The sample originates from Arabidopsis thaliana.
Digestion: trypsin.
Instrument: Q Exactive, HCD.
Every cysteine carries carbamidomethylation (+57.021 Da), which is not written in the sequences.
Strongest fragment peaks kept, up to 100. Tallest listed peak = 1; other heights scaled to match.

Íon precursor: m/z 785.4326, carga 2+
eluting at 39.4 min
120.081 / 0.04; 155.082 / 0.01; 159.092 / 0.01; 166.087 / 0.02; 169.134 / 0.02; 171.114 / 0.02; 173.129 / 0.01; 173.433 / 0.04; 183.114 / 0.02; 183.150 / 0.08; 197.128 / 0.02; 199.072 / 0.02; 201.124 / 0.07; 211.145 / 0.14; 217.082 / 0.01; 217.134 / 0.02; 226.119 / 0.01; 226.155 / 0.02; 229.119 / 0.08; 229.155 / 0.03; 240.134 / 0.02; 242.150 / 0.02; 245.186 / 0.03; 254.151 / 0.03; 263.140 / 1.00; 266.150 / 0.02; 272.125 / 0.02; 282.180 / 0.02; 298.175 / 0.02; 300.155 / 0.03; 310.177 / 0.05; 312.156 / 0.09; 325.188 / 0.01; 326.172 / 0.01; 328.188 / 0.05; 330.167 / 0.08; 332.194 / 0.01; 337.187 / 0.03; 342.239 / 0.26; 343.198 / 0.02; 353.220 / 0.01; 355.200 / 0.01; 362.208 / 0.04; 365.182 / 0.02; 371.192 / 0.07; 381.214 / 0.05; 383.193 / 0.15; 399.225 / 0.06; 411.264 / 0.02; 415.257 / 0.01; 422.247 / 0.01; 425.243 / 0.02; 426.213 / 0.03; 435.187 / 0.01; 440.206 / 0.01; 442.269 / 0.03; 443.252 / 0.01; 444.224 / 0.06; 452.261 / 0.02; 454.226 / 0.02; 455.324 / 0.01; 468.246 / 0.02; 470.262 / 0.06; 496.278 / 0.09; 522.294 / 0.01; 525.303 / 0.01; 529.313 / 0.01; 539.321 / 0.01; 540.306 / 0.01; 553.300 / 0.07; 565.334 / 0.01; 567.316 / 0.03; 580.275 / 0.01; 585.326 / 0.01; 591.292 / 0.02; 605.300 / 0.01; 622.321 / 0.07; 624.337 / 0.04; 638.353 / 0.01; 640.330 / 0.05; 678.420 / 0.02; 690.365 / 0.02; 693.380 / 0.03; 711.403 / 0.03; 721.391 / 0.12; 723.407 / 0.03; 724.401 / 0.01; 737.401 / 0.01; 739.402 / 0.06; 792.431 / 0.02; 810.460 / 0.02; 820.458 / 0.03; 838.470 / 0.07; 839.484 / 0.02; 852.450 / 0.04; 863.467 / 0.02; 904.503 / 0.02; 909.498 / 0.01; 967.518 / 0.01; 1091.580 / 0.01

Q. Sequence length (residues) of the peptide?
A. It has 16 residues.

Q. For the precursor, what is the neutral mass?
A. With 1.00728 as the proton mass, (m/z − 1.00728) × 2 = 1568.851 Da.

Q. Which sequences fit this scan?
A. EVVAAPGVELGSVVPF
Confidence in the match: secure, 99%

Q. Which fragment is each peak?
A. F immonium at 120.081, y(1)+ at 166.087, a(2)+ at 201.124, internal-APG at 226.119, b(2)+ at 229.119, internal-AAP at 240.134, internal-VAA at 242.150, internal-PGV at 254.151, y(2)+ at 263.140, internal-ELG at 300.155, b(3)-H2O+ at 310.177, internal-APGV at 325.188, b(3)+ at 328.188, internal-GSVV at 343.198, y(3)+ at 362.208, b(4)-H2O+ at 381.214, internal-PGVE at 383.193, b(4)+ at 399.225, a(5)+ at 442.269, b(5)+ at 470.262, internal-PGVEL at 496.278, a(6)+ at 539.321, internal-PGVELG at 553.300, b(6)+ at 567.316, b(7)+ at 624.337, b(8)+ at 723.407, b(9)+ at 852.450, b(12)-H2O+ at 1091.580